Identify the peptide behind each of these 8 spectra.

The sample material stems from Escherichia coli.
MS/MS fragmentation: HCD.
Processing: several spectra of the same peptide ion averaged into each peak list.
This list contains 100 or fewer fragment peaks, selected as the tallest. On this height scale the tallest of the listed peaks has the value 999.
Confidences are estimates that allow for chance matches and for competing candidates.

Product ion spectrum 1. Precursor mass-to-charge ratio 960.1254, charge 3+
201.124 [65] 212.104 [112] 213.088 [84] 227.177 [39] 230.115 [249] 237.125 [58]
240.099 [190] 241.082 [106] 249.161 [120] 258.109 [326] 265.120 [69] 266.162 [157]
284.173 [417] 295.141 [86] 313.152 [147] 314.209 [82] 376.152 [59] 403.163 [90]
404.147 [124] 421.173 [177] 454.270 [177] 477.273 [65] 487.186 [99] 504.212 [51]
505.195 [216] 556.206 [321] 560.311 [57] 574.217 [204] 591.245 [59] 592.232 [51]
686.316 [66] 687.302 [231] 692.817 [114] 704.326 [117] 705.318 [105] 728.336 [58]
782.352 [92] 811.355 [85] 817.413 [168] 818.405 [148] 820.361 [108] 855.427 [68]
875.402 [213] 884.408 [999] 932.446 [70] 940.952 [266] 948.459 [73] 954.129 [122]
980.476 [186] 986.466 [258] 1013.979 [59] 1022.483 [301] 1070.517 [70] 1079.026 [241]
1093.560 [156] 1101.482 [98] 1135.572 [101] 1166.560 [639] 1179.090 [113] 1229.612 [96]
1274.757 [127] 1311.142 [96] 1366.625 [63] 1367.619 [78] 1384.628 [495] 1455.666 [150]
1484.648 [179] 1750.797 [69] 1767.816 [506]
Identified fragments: 284.173 y(2) +HK, 855.427 y(6), 986.466 y(7) +M, 1384.628 y(10) +PWD, 692.817 y(10)++, 1455.666 y(11) +A, 728.336 y(11)++, 1767.816 y(14) +PSQ, 884.408 y(14)++, 940.952 y(15)++ +I, 1022.483 y(16)++ +Y, 1079.026 y(17)++ +L, 1135.572 y(18)++ +L, 1179.090 y(19)++ +S, 1229.612 y(20)++ +T, 1311.142 y(21)++ +Y, 258.109 b(2) +QE, 421.173 b(3) +Y, 266.162 y(2)-H2O, 1750.797 y(14)-NH3, 875.402 y(14)-H2O++, 932.446 y(15)-NH3++, 1070.517 y(17)-NH3++, 240.099 b(2)-H2O, 241.082 b(2)-NH3, 403.163 b(3)-H2O, 404.147 b(3)-NH3, 504.212 b(4)-H2O, 505.195 b(4)-NH3, 591.245 b(5)-H2O, 592.232 b(5)-NH3, 704.326 b(6)-H2O, 705.318 b(6)-NH3, 817.413 b(7)-H2O, 818.405 b(7)-NH3, 980.476 b(8)-H2O, 1093.560 b(9)-H2O, 230.115 a(2), 954.129 parent-H2O+++, 201.124 internal SL, 227.177 internal LL, 237.125 internal YT-CO, 265.120 internal YT, 295.141 internal PSQ-H2O, 313.152 internal PSQ, 314.209 internal SLL, 477.273 internal SLLY
Peptide matches:
1) QEYTSLLYIPSQAPWDMWNRDHK, probability 99%
Cleavages seen: 13 of 22 | Protein's organism: Escherichia coli

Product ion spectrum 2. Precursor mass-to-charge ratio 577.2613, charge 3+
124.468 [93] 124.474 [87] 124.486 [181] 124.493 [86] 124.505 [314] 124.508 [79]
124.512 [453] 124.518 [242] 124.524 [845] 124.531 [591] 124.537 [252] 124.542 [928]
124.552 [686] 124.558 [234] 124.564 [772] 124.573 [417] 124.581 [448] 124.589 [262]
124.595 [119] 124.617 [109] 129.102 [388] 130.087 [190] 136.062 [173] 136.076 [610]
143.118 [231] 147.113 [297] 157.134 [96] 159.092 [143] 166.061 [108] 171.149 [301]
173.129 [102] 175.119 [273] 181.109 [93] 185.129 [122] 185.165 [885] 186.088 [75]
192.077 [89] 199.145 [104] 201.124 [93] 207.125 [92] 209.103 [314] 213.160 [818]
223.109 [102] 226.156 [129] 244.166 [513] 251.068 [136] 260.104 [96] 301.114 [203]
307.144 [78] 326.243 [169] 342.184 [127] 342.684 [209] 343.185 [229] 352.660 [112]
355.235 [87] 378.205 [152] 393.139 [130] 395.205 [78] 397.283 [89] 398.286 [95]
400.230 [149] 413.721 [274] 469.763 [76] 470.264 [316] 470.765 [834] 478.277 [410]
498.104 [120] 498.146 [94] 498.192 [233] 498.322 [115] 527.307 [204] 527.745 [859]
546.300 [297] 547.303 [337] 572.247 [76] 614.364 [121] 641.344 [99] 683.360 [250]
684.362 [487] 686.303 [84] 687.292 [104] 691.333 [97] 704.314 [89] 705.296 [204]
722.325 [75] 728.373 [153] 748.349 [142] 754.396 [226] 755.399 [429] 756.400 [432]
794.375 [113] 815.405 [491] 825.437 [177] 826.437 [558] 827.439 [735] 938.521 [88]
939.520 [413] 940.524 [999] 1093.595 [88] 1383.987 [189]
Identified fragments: 147.113 y(1) +K, 244.166 y(2) +P, 478.277 y(4) +PH, 641.344 y(5) +Y, 728.373 y(6) +S, 815.405 y(7) +S, 129.102 y(1)-H2O, 130.087 y(1)-NH3, 226.156 y(2)-H2O, 136.076 imm. Y
Peptide matches:
1) QEVH[+79.9663]GNGLSSYPHPK, probability 90%
Cleavages seen: 6 of 14 | Protein's organism: Escherichia coli

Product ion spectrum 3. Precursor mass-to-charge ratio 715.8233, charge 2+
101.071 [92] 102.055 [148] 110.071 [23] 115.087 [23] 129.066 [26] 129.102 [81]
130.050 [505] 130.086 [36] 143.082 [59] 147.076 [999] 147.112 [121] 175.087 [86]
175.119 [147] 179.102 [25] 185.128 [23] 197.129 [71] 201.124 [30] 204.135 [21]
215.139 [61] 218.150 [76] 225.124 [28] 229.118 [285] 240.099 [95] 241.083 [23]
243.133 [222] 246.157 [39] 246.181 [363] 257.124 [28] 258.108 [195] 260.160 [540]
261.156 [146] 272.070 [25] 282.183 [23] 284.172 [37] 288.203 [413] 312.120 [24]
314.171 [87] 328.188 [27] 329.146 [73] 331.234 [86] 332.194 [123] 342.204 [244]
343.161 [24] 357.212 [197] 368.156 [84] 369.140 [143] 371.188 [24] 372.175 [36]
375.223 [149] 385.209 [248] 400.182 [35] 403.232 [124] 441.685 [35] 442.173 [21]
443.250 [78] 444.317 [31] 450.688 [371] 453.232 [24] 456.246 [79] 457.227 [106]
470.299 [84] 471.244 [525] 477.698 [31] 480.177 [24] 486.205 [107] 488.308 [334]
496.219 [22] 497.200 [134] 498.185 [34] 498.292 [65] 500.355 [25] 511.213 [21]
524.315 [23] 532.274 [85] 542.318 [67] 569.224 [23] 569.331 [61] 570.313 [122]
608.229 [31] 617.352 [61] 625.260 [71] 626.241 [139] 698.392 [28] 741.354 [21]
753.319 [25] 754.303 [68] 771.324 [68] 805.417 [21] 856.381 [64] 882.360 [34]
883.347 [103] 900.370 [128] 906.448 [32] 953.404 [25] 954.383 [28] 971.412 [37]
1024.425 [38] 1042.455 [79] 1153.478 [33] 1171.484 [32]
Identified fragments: 147.076 y(1) +Q, 260.160 y(2) +L, 258.108 b(2) +QE, 771.324 b(6), 900.370 b(7) +E, 971.412 b(8) +A, 1171.484 b(10) +AE, 129.066 y(1)-H2O, 130.050 y(1)-NH3, 243.133 y(2)-NH3, 371.188 y(3)-H2O, 372.175 y(3)-NH3, 240.099 b(2)-H2O, 241.083 b(2)-NH3, 368.156 b(3)-H2O, 369.140 b(3)-NH3, 496.219 b(4)-H2O, 497.200 b(4)-NH3, 625.260 b(5)-H2O, 626.241 b(5)-NH3, 753.319 b(6)-H2O, 754.303 b(6)-NH3, 882.360 b(7)-H2O, 883.347 b(7)-NH3, 953.404 b(8)-H2O, 954.383 b(8)-NH3, 1024.425 b(9)-H2O, 1153.478 b(10)-H2O, 101.071 a(1), 314.171 internal AEL, 329.146 internal QEA, 385.209 internal AAEL, 400.182 internal QEAA, 102.055 imm. E
Peptide matches:
1) QEQQEQEAAELQ, probability 99%
Cleavages seen: 6 of 11 | Protein's organism: Escherichia coli

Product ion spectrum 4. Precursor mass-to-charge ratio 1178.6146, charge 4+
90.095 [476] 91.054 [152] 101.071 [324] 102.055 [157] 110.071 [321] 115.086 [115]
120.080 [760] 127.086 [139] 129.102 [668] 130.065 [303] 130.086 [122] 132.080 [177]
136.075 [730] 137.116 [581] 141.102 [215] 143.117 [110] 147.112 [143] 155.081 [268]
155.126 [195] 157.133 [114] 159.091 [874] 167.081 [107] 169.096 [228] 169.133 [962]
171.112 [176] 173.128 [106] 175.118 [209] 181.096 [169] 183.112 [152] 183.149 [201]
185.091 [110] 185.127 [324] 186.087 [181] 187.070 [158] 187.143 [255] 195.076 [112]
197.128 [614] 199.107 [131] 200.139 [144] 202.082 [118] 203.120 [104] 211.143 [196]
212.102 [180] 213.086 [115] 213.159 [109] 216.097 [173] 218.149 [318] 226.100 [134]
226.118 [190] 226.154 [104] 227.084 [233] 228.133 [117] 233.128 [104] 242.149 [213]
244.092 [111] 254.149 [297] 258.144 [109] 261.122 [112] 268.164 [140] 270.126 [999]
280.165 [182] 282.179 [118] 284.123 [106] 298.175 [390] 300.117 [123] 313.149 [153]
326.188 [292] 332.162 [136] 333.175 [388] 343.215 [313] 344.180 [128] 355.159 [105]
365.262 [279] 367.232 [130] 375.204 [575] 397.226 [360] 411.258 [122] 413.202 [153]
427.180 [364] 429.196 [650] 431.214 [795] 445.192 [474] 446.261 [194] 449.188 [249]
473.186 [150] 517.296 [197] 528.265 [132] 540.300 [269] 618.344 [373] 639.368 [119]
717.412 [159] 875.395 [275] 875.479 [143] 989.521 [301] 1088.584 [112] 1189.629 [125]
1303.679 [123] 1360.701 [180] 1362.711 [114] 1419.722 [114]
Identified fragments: 147.112 y(1) +K, 218.149 y(2) +A, 333.175 y(3) +D, 446.261 y(4) +I, 517.296 y(5) +A, 618.344 y(6) +T, 717.412 y(7) +V, 875.479 y(9) +SA, 989.521 y(10) +N, 1088.584 y(11) +V, 1360.701 y(14) +GNT, 197.128 b(2) +PV, 298.175 b(3) +T, 411.258 b(4) +L, 540.300 b(5) +E, 639.368 b(6) +V, 129.102 y(1)-H2O, 130.086 y(1)-NH3, 200.139 y(2)-H2O, 280.165 b(3)-H2O, 169.133 a(2), 258.144 internal SAV, 344.180 internal TLE, 101.071 imm. Q, 102.055 imm. E, 110.071 imm. H, 120.080 imm. F, 159.091 imm. W
Peptide matches:
1) PVTLEVTQAIHNDLKPFGATINNTTQTLWFGNTVNSAVTAIDAK, probability 90%
Cleavages seen: 16 of 43 | Protein's organism: Escherichia coli

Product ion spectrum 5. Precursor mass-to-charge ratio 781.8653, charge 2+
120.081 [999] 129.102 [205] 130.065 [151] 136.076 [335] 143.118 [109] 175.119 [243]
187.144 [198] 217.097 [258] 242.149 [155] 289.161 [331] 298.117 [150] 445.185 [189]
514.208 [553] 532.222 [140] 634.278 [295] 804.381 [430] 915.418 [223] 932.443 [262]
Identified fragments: 175.119 y(1) +R, 289.161 y(2) +N, 634.278 y(5) +TED, 804.381 y(7) +GI, 932.443 y(8) +Q, 298.117 b(2) +Q[-17.0265]W, 445.185 b(3) +F, 532.222 b(4) +S, 915.418 y(8)-NH3, 514.208 b(4)-H2O, 120.081 imm. F
Peptide matches:
1) Q[-17.0265]WFSVQGITEDNR, probability 99%
Cleavages seen: 8 of 12 | Protein's organism: Escherichia coli

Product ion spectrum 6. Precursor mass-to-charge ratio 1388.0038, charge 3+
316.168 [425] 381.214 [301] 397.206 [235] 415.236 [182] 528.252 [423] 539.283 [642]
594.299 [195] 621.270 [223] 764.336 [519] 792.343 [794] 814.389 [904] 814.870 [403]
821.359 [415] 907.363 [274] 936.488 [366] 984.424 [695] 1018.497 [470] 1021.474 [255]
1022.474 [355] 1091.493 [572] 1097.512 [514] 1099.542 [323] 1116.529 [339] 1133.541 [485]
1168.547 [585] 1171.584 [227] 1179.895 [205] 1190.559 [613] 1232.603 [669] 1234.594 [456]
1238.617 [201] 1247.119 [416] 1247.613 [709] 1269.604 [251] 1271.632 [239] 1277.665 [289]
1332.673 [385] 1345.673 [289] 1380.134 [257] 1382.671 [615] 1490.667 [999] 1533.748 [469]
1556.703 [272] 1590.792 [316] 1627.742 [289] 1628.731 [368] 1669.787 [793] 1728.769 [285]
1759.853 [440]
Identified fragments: 792.343 y(8), 907.363 y(9) +D, 1091.493 y(11) +AL, 1190.559 y(12) +V, 1490.667 y(16), 1627.742 y(17) +H, 1728.769 y(18) +T, 1021.474 y(21)++ +AEL, 1247.119 y(25)++, 381.214 b(4), 764.336 b(7) +MDH, 821.359 b(8) +G, 984.424 b(9) +Y, 1097.512 b(10) +L, 1168.547 b(11) +A, 1269.604 b(12) +T, 1556.703 b(15) +TEG, 1669.787 b(16) +L, 528.252 y(6)-NH3, 1238.617 y(25)-NH3++, 1759.853 y(35)-NH3++, 397.206 internal EGLP, 1247.613 y(25)++ M+1, 1628.731 y(17) M+1
Peptide matches:
1) Q[-17.0265]LGVMDHGYLATTEGLPQIIAELTHGGADVALDC[+57.0215]SGNAAGR, probability 90%
Cleavages seen: 17 of 40 | Protein's organism: Escherichia coli

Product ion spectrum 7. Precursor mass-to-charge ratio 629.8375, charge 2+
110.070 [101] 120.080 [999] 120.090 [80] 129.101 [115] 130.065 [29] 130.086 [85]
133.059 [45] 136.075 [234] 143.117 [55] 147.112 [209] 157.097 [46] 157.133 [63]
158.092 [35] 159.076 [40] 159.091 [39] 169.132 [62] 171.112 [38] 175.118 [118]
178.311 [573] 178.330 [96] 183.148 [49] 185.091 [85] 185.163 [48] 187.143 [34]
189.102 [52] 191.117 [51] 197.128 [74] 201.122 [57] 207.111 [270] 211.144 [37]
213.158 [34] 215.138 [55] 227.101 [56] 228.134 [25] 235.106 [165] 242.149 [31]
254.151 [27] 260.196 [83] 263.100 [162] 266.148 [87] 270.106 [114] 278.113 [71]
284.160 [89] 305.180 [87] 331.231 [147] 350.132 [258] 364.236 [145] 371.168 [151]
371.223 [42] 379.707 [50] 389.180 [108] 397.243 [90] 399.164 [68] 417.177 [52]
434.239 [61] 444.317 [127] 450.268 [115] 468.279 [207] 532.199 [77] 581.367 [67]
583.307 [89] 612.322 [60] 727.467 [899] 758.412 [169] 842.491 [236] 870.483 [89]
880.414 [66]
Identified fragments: 147.112 y(1) +K, 260.196 y(2) +I, 331.231 y(3) +A, 444.317 y(4) +L, 727.467 y(7) +PSV, 364.236 y(7)++, 842.491 y(8) +D, 270.106 b(3) +Q[-17.0265]AS, 417.177 b(4) +F, 532.199 b(5) +D, 129.101 y(1)-H2O, 130.086 y(1)-NH3, 399.164 b(4)-H2O, 389.180 a(4), 266.148 internal PSV-H2O, 284.160 internal PSV, 350.132 internal SFD, 371.223 internal SVLA, 397.243 internal PSVL, 468.279 internal PSVLA, 581.367 internal PSVLAI, 120.080 imm. F
Peptide matches:
1) Q[-17.0265]ASFDPSVLAIK, probability 99%
Cleavages seen: 7 of 11 | Protein's organism: Escherichia coli

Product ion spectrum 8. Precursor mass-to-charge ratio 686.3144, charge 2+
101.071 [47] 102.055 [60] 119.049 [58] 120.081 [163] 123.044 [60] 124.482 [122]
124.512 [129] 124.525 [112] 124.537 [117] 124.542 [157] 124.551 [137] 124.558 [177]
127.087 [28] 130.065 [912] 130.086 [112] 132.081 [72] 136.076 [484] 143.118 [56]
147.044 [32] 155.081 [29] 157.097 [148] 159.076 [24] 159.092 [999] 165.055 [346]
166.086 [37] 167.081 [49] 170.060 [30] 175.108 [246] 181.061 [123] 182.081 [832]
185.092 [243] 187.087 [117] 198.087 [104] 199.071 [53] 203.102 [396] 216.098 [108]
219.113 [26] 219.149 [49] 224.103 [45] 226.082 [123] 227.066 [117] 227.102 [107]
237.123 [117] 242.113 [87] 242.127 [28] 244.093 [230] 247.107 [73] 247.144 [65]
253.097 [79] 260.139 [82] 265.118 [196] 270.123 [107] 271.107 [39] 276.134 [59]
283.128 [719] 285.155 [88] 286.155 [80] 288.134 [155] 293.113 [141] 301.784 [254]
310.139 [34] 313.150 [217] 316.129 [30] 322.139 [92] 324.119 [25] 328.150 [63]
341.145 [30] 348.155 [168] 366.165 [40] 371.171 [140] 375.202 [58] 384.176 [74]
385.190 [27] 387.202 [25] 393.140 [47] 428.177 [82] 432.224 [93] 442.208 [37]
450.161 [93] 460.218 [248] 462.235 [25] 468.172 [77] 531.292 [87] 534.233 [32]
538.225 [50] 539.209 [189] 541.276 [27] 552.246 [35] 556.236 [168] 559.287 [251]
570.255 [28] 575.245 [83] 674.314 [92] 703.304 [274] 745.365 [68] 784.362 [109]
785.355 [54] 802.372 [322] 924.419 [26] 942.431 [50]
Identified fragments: 182.081 y(1) +Y, 283.128 y(2) +T, 384.176 y(3) +T, 570.255 y(4) +W, 244.093 b(2) +QD, 341.145 b(3) +P, 428.177 b(4) +S, 556.236 b(6) +GA, 703.304 b(7) +F, 802.372 b(8) +V, 265.118 y(2)-H2O, 366.165 y(3)-H2O, 552.246 y(4)-H2O, 226.082 b(2)-H2O, 227.066 b(2)-NH3, 324.119 b(3)-NH3, 468.172 b(5)-NH3, 538.225 b(6)-H2O, 539.209 b(6)-NH3, 784.362 b(8)-H2O, 101.071 a(1), 216.098 a(2), 313.150 a(3), 157.097 internal PS-CO, 167.081 internal PS-H2O, 175.108 internal TT-CO, 185.092 internal PS, 203.102 internal TT, 219.113 internal AF, 219.149 internal FV-CO, 224.103 internal PSG-H2O, 242.113 internal PSG, 247.144 internal FV, 260.139 internal WT-CO, 270.123 internal WT-H2O, 276.134 internal GAF, 286.155 internal VW, 288.134 internal WT, 375.202 internal GAFV, 387.202 internal VWT, 460.218 internal PSGAF, 559.287 internal PSGAFV, 120.081 imm. F, 136.076 imm. Y, 159.092 imm. W, 785.355 b(8)-H2O M+1
Peptide matches:
1) QDPSGAFVWTTY, probability 99%
Cleavages seen: 9 of 11 | Protein's organism: Escherichia coli